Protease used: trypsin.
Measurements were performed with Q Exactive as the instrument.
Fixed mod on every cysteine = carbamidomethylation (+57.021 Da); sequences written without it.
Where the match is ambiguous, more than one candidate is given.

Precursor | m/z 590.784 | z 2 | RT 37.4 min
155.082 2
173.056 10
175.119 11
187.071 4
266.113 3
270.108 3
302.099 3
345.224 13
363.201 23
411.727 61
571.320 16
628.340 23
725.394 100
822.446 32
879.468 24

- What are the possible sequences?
  GDEGPPGPEGLR (confidence 0.99)

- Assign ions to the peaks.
  175.119  y1 +R
345.224  y3 +GL
571.320  y5 +PE
628.340  y6 +G
725.394  y7 +P
363.201  y7++
822.446  y8 +P
411.727  y8++
879.468  y9 +G
173.056  b2 +GD
302.099  b3 +E
155.082  internal-GP
187.071  internal-EG

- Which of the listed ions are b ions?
  b2 and b3.

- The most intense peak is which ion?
  That's y7 at m/z 725.394, in other words the last 7 residues (PGPEGLR), charge 1+.

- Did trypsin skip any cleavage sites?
  Count: 0.